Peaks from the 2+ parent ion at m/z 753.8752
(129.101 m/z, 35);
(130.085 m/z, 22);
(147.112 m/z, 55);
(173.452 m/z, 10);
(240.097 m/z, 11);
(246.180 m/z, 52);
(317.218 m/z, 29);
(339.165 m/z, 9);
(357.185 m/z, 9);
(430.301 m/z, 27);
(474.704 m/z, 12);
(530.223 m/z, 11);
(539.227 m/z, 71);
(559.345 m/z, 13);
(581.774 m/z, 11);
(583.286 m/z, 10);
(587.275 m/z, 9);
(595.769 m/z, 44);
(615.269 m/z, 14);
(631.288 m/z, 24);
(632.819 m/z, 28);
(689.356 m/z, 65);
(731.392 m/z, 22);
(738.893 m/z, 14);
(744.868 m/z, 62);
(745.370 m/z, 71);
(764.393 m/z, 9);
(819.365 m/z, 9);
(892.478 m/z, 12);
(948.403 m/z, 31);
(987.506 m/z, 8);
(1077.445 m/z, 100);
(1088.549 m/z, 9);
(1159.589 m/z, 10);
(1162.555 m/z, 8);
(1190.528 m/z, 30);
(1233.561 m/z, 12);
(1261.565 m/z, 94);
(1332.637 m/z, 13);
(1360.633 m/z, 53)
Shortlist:
1. EAREEGFEELAVK [almost certain]
Modifications: none; Molecular formula: C65H103N17O24; Mass error: -0.2 ppm; Share of listed intensity explained: 85%; Backbone bonds with an ion: 9 of 12; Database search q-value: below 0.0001; Measured neutral mass: 1505.736 Da
Marked peaks: 1077.445 b9; 1261.565 b11; 539.227 b9++; 745.370 prec-H2O++ isotope; 689.356 y12++; 744.868 prec-H2O++; 147.112 y1; 1360.633 b12; 246.180 y2; 595.769 b10++; 129.101 y1-H2O; 948.403 b8; 1190.528 b10; 317.218 y3; 430.301 y4; 631.288 b11++; 130.085 y1-NH3; 615.269 b5; 559.345 y5; 1332.637 a12; 474.704 b8++; 892.478 y8; 530.223 b9-H2O++; 819.365 b7; 587.275 a5; 357.185 b3

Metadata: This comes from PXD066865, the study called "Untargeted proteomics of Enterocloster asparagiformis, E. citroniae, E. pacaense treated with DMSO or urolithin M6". Sample conditions: material: cell lysate; treatment: vehicle (DMSO); time: 4 h. Digestion: trypsin. The instrument in this experiment was Orbitrap Fusion.